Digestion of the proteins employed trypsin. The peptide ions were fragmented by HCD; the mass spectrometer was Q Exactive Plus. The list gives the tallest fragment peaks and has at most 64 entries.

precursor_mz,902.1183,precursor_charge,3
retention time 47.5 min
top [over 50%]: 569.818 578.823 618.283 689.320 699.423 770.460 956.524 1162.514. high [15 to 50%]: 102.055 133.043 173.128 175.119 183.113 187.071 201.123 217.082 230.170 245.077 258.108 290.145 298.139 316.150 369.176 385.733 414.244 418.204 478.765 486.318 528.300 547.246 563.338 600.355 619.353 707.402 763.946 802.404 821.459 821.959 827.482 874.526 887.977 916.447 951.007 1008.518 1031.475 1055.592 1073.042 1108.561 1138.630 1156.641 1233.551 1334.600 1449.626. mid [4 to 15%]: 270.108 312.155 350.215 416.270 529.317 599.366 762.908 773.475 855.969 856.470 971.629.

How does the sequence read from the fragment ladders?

Charge 3+ and m/z 902.1183 put the neutral mass of the precursor at 2703.333 Da.

y ions in order from the C-terminus, measured from water plus a proton (19.018):
y1 175.119: +156.101 = R
y2 290.145: +115.026 = D
y3 418.204: +128.059 = Q
y4 547.246: +129.042 = E
y5 618.283: +71.037 = A
y6 689.320: +71.037 = A
y7 802.404: +113.084 = L/I
y8 916.447: +114.043 = N
y9 1031.475: +115.028 = D
y10 1162.514: +131.039 = M
y11 1233.551: +71.037 = A
y12 1334.600: +101.049 = T
y13 1449.626: +115.026 = D
Difference between MH+ and the last y ion: 1254.71 = a gap, not read here

For the b series, read from the N-terminus and start from a proton (1.007):
b? 529.317: +528.310 = a gap, perhaps L/I + W, after taking off the terminal +229.16
b? 600.355: +71.038 = A
b? 699.423: +99.068 = V
b? 770.460: +71.037 = A
b? 827.482: +57.022 = G
b? 956.524: +129.042 = E
b? 1055.592: +99.068 = V
b? 1156.641: +101.049 = T

The complement of y 1449.626 lies 99.08 from b 1156.641: V

Putting the steps together: (528.310 Da)AVAGEVTVDTAMDNLAAEQDR. This is not a full sequence. L stands for leucine or isoleucine, which have the same mass.

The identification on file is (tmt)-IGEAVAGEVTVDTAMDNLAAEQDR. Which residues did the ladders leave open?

(tmt)-IGE weighs 528.311, for the gap of 528.310.
Calculated mass 2703.322 Da; observed 2703.333 Da.

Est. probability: 99%
Fragment assignments: 102.055 = Imm-E, 173.128 = internal-VT-CO, 175.119 = y1+, 183.113 = internal-VT-H2O, 187.071 = internal-GE, 201.123 = internal-VT, 217.082 = internal-DT, 230.170 = whole tag, 258.108 = internal-EQ, 290.145 = y2+, 298.139 = internal-TVD-H2O, 316.150 = internal-TVD, 418.204 = y3+, 529.317 = b3+, 547.246 = y4+, 600.355 = b4+, 618.283 = y5+, 689.320 = y6+, 699.423 = b5+, 770.460 = b6+, 802.404 = y7+, 827.482 = b7+, 916.447 = y8+, 956.524 = b8+, 1031.475 = y9+, 1055.592 = b9+, 1138.630 = b10-H2O+, 1156.641 = b10+, 1162.514 = y10+, 1233.551 = y11+, 1334.600 = y12+, 1449.626 = y13+